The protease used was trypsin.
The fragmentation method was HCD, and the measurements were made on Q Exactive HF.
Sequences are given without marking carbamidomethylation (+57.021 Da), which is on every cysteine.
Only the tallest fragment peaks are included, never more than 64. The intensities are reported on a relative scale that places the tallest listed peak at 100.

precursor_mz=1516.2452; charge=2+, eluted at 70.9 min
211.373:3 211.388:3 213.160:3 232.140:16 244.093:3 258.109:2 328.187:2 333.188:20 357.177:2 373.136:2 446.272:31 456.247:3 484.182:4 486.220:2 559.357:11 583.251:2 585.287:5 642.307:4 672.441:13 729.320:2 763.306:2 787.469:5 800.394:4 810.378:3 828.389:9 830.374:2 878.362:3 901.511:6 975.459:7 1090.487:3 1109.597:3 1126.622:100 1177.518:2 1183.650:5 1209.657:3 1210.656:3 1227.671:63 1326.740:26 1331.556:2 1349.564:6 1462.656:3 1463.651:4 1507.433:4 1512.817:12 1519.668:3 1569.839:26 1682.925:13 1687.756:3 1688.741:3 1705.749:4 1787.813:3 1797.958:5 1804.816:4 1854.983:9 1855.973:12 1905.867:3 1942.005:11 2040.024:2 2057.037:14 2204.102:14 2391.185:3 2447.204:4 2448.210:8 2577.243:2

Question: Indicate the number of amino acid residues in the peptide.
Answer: Its length is 27 residues.

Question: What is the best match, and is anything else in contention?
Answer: VLDQEGWFDSGDLGWVTPQNDLILTGR, secure

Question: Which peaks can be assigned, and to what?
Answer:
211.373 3 unknown
211.388 3 unknown
213.160 3 b2
232.140 16 y2
244.093 3 int. DQ
258.109 2 int. QE
328.187 2 b3
333.188 20 y3
357.177 2 int. LDQ
373.136 2 int. DQE
446.272 31 y4
456.247 3 b4
484.182 4 unknown
486.220 2 int. LDQE
559.357 11 y5
583.251 2 unknown
585.287 5 b5
642.307 4 b6
672.441 13 y6
729.320 2 unknown
763.306 2 unknown
787.469 5 y7
800.394 4 a7
810.378 3 b7-18
828.389 9 b7
830.374 2 unknown
878.362 3 unknown
901.511 6 y8
975.459 7 b8
1090.487 3 b9
1109.597 3 y10-17
1126.622 100 y10
1177.518 2 b10
1183.650 5 unknown
1209.657 3 y11-18
1210.656 3 y11-18+i
1227.671 63 y11
1326.740 26 y12
1331.556 2 b12-18
1349.564 6 b12
1462.656 3 b13
1463.651 4 b13+i
1507.433 4 unknown
1512.817 12 y13
1519.668 3 b14
1569.839 26 y14
1682.925 13 y15
1687.756 3 unknown
1688.741 3 unknown
1705.749 4 b15
1787.813 3 unknown
1797.958 5 y16
1804.816 4 b16
1854.983 9 y17
1855.973 12 y17+i
1905.867 3 b17
1942.005 11 y18
2040.024 2 unknown
2057.037 14 y19
2204.102 14 y20
2391.185 3 unknown
2447.204 4 y22
2448.210 8 y22+i
2577.243 2 unknown

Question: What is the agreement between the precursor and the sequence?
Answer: Since the calculated m/z is 1516.2434, the error works out to +1.2 ppm.

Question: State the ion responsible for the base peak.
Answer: The peak at m/z 1126.622 is y10: the last 10 residues (PQNDLILTGR), charge 1+.

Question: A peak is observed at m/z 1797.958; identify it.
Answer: m/z: 1797.958 | Ion: y16 | Description: the last 16 residues (DLGWVTPQNDLILTGR), charge 1+